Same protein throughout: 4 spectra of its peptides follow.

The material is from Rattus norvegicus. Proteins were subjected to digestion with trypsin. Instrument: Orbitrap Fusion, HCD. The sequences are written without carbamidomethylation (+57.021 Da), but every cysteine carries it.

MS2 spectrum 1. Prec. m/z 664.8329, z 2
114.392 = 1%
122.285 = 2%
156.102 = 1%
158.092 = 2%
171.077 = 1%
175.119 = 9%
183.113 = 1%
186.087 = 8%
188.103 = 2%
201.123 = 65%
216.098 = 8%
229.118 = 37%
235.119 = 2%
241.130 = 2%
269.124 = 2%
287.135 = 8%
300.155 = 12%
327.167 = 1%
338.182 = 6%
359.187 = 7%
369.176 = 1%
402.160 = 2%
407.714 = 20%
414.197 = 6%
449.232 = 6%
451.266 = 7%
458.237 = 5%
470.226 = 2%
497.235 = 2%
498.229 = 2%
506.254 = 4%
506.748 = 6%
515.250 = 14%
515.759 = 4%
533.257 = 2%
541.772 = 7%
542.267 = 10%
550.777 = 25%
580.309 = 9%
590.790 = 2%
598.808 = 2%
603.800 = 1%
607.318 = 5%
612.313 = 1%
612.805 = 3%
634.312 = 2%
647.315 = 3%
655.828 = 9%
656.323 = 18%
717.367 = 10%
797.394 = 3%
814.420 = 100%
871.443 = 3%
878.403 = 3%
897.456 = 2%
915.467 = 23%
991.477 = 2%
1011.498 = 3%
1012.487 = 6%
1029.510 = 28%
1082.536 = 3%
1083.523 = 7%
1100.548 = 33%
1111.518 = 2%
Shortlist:
* DIANTPHELYR (99%)
Assigned peaks:
| m/z | ion |
|---|---|
| 158.09 | y1-NH3 |
| 175.12 | y1 |
| 186.09 | int. AN |
| 188.10 | int. NT-CO |
| 201.12 | a2 |
| 216.10 | int. NT |
| 229.12 | b2 |
| 235.12 | int. PH |
| 269.12 | int. ANT-H2O |
| 287.14 | int. ANT |
| 300.16 | b3 |
| 338.18 | y2 |
| 359.19 | y5²⁺ |
| 407.71 | y6²⁺ |
| 414.20 | b4 |
| 449.23 | y7-H2O²⁺ |
| 451.27 | y3 |
| 458.24 | y7²⁺ |
| 497.24 | b5-H2O |
| 506.25 | y8-H2O²⁺ |
| 506.75 | y8-NH3²⁺ |
| 515.25 | b5 |
| 541.77 | y9-H2O²⁺ |
| 542.27 | y9-NH3²⁺ |
| 550.78 | y9²⁺ |
| 580.31 | y4 |
| 598.81 | y10-NH3²⁺ |
| 607.32 | y10²⁺ |
| 655.83 | p-H2O²⁺ |
| 656.32 | p-NH3²⁺ |
| 717.37 | y5 |
| 797.39 | y6-NH3 |
| 814.42 | y6 |
| 878.40 | b8 |
| 897.46 | y7-H2O |
| 915.47 | y7 |
| 991.48 | b9 |
| 1011.50 | y8-H2O |
| 1012.49 | y8-NH3 |
| 1029.51 | y8 |
| 1082.54 | y9-H2O |
| 1083.52 | y9-NH3 |
| 1100.55 | y9 |

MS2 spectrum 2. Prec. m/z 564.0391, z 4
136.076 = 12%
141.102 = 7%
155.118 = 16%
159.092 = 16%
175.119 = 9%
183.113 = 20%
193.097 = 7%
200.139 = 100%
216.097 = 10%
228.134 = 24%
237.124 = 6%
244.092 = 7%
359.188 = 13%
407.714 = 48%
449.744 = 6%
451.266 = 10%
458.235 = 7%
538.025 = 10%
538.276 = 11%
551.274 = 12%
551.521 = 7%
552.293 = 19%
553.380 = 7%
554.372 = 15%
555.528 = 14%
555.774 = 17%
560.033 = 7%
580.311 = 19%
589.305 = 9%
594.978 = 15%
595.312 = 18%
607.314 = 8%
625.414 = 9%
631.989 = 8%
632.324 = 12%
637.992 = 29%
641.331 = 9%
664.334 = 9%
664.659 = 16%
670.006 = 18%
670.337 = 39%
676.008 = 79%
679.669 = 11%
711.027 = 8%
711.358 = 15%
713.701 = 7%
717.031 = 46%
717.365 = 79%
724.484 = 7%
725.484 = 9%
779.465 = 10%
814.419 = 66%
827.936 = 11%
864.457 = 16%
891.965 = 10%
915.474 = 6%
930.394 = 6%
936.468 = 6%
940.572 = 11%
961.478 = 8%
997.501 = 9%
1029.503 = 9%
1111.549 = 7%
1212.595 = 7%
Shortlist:
* NLNEQGLRDIANTPHELYR (99%)
Assigned peaks:
| m/z | ion |
|---|---|
| 136.08 | imm Y |
| 175.12 | y1 |
| 200.14 | a2 |
| 216.10 | int. NT |
| 228.13 | b2 |
| 244.09 | int. NE |
| 359.19 | y5²⁺ |
| 407.71 | y6²⁺ |
| 451.27 | y3 |
| 458.24 | y7²⁺ |
| 552.29 | y14³⁺ |
| 580.31 | y4 |
| 594.98 | y15³⁺ |
| 595.31 | y15³⁺ iso1 |
| 607.31 | y10²⁺ |
| 637.99 | y16³⁺ |
| 676.01 | y17³⁺ |
| 711.36 | b13-H2O²⁺ |
| 713.70 | y18³⁺ |
| 717.37 | y5 |
| 814.42 | y6 |
| 827.94 | y14²⁺ |
| 891.97 | y15²⁺ |
| 915.47 | y7 |
| 1029.50 | y8 |

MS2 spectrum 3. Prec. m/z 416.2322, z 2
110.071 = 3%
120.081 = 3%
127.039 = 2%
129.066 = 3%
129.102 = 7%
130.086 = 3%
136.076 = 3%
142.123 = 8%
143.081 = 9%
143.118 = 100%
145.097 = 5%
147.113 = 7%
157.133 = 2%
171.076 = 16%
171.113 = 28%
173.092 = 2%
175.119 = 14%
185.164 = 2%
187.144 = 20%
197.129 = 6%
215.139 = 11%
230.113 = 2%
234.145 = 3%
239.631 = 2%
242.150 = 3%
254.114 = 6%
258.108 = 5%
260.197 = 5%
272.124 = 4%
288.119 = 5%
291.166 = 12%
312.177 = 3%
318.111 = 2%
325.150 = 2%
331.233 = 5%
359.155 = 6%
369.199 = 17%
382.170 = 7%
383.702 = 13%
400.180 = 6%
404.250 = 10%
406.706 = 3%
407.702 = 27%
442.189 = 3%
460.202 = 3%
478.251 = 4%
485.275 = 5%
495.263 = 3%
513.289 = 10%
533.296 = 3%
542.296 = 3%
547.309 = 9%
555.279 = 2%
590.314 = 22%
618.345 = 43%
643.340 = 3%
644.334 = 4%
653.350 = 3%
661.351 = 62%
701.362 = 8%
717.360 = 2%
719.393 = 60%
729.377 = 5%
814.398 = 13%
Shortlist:
* GLAGEIGSK (99%)
Assigned peaks:
| m/z | ion |
|---|---|
| 129.10 | y1-H2O |
| 130.09 | y1-NH3 |
| 143.12 | a2 |
| 147.11 | y1 |
| 171.11 | b2 |
| 234.15 | y2 |
| 242.15 | b3 |
| 258.11 | int. AGE |
| 291.17 | y3 |
| 404.25 | y4 |
| 533.30 | y5 |
| 590.31 | y6 |
| 643.34 | y7-H2O |
| 661.35 | y7 |

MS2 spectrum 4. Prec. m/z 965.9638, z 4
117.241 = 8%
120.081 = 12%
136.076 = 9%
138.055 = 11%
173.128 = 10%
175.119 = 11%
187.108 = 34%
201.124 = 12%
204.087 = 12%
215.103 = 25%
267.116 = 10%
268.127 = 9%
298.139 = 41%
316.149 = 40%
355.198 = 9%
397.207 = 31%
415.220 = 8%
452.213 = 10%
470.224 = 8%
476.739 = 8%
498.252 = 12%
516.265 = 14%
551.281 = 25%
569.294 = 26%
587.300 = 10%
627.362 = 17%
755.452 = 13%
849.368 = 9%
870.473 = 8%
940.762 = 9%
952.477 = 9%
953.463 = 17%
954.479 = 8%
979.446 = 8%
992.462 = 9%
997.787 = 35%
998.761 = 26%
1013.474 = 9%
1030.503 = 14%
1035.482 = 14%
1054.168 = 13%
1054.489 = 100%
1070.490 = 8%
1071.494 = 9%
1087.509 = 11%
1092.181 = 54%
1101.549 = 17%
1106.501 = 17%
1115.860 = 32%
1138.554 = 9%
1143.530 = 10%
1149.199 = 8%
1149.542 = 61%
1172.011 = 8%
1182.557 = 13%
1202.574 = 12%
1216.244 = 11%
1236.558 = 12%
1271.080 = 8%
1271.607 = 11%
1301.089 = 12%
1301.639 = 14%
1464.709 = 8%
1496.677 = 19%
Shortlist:
* DVTVTAIGIGDMFHETHESENLYSIACDKPQQVR (99%)
Assigned peaks:
| m/z | ion |
|---|---|
| 120.08 | imm F |
| 136.08 | imm Y |
| 173.13 | int. VT-CO |
| 175.12 | y1 |
| 187.11 | a2 |
| 201.12 | int. VT |
| 215.10 | b2 |
| 298.14 | b3-H2O |
| 316.15 | b3 |
| 397.21 | b4-H2O |
| 415.22 | b4 |
| 498.25 | b5-H2O |
| 516.27 | b5 |
| 551.28 | y9²⁺ |
| 569.29 | b6-H2O |
| 587.30 | b6 |
| 627.36 | y5 |
| 755.45 | y6 |
| 870.47 | y7 |
| 954.48 | y16²⁺ |
| 997.79 | b27³⁺ |
| 1013.47 | y8-NH3 |
| 1030.50 | y8 |
| 1035.48 | y26³⁺ |
| 1054.49 | y27³⁺ |
| 1087.51 | y18²⁺ |
| 1092.18 | y28³⁺ |
| 1101.55 | y9 |
| 1115.86 | y29³⁺ |
| 1149.54 | y30³⁺ |
| 1182.56 | y31³⁺ |
| 1202.57 | y20²⁺ |
| 1216.24 | y32³⁺ |
| 1271.08 | y21²⁺ |
| 1301.64 | y11 |
| 1464.71 | y12 |

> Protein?
Collagen alpha-2(VI) chain (Col6a2, A6JKC0).

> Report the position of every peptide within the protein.
NLNEQGLRDIANTPHELYR (203-221), DIANTPHELYR (211-221), GLAGEIGSK (462-470), DVTVTAIGIGDMFHETHESENLYSIACDKPQQVR (759-792).

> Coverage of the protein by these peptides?
Of the 1027 residues in the protein, the peptides cover 62, or 6%.